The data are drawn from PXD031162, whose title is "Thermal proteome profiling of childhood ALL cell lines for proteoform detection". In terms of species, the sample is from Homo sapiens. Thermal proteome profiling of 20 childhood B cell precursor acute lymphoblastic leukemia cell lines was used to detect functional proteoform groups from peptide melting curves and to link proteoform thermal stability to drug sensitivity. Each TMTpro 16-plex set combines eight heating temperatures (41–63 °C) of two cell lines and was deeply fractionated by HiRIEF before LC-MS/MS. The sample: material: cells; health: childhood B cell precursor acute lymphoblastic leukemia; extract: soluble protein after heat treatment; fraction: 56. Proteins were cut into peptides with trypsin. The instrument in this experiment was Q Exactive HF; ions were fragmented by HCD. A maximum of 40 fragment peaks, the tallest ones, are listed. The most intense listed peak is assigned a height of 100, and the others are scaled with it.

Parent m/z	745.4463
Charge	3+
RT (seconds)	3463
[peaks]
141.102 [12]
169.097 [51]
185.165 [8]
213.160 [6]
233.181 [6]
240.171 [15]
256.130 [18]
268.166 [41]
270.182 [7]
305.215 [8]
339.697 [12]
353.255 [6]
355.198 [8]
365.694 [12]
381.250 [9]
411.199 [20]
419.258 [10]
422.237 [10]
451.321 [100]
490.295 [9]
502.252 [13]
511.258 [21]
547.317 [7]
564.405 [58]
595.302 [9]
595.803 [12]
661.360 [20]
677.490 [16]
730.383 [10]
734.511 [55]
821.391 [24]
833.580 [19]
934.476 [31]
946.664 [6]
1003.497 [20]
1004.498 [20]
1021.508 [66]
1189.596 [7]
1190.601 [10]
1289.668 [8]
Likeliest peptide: [+304.2071]-NAGNC[+57.0215]LSPAVIVGLLK[+304.2071] (confidence 99%)
Chemical formula: C87[13C]14H174N22[15N]4O27S
Calculated monoisotopic mass: 2233.3114 Da
Mass error: +2.6 ppm
Intensity explained: 81%
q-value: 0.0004
Source protein: D-3-phosphoglycerate dehydrogenase (PHGDH, O43175)
Neutral mass: 2233.317 Da
Explained peaks:
| m/z | ion |
|---|---|
| 451.321 | y1 |
| 564.405 | y2 |
| 677.490 | y3 |
| 734.511 | y4 |
| 833.580 | y5 |
| 946.664 | y6 |
| 419.258 | b1 |
| 490.295 | b2 |
| 547.317 | b3 |
| 661.360 | b4 |
| 821.391 | b5 |
| 934.476 | b6 |
| 1021.508 | b7 |
| 1189.596 | b9 |
| 1003.497 | b7-H2O |
| 141.102 | internal PA-CO |
| 169.097 | internal PA |
| 185.165 | internal VI-CO |
| 213.160 | internal VI |
| 256.130 | internal SPA |
| 268.166 | internal PAV |
| 270.182 | internal IVG |
| 355.198 | internal SPAV |
| 381.250 | internal PAVI |
| 305.215 | tag ion |
| 1004.498 | b7-H2O isotope |
| 1190.601 | b9 isotope |